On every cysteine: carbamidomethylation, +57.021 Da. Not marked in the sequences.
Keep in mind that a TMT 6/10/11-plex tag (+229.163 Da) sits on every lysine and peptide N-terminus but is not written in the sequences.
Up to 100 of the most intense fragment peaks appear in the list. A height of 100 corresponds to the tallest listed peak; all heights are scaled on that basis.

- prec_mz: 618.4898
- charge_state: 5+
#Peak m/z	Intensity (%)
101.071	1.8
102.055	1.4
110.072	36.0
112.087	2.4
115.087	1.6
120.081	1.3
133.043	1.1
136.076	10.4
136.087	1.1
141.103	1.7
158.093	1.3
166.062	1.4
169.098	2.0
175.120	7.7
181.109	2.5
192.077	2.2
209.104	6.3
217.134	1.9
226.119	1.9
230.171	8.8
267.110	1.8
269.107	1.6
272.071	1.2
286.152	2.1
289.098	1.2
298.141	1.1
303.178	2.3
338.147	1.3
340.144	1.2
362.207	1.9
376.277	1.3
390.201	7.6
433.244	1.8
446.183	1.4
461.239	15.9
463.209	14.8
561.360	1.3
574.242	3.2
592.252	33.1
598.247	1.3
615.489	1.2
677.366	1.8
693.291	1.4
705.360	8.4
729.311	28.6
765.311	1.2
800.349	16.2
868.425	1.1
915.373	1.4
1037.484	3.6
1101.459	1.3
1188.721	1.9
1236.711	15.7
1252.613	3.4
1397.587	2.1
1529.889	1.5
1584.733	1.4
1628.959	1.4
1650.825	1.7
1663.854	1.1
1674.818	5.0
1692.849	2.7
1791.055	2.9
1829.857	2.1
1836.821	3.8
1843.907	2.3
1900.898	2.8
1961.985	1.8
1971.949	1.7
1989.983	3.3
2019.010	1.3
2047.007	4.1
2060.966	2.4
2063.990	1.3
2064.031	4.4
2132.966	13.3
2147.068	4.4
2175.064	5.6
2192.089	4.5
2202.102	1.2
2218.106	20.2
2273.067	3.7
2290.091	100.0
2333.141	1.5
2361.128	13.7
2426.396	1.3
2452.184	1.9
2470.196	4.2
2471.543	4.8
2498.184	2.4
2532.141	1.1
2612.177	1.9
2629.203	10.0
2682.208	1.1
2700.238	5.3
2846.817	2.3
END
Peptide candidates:
* CAPFYNNRPWRPAEGQDAHECQR: 0.99
Modified residues: only the fixed ones | Formula: C129[13C]4H195N42[15N]O39S2 | Calculated monoisotopic mass: 3087.4143 Da | Precursor mass error: -0.6 ppm | Explained intensity: 44% | Bond coverage: 13 of 22 | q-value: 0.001 | From protein: Laminin subunit beta-3 (LAMB3, Q13751) | Residues: 293-315 | Precursor neutral mass: 3087.413 Da | Order taken from the database: P3-F4, N6-R8, P9-R11, P12-Q16
Annotation: {"101.07": "imm(Q)", "102.06": "imm(E)", "110.07": "imm(H)", "112.09": "imm(R-NH3)", "120.08": "imm(F)", "133.04": "imm(C(cam))", "136.08": "imm(Y)", "158.09": "y1-NH3", "175.12": "y1", "230.17": "intact tag", "286.15": "y2-NH3", "298.14": "internal-PAE", "303.18": "y2", "338.15": "internal-AHE", "362.21": "a1", "390.20": "b1", "433.24": "a2", "446.18": "y3-NH3", "461.24": "b2", "463.21": "y3", "574.24": "y4-H2O", "592.25": "y4", "598.25": "internal-PAEGQD", "677.37": "a4", "705.36": "b4", "729.31": "y5", "800.35": "y6", "868.43": "b5", "915.37": "y7", "1252.61": "b8", "1397.59": "y12", "1674.82": "b11-NH3", "1836.82": "y15", "1971.95": "b14-NH3", "2682.21": "y22-NH3"}

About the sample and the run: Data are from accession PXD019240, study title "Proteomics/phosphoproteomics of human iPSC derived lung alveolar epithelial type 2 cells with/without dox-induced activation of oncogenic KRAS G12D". Sample organism: Homo sapiens. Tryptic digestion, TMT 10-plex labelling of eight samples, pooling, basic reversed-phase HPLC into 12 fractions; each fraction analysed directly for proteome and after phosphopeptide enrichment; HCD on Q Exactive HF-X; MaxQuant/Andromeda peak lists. The proteins underwent trypsin digestion. For these measurements the instrument was Q Exactive HF-X. Fragment peaks have been charge-reduced to 1+ wherever their charge could be determined.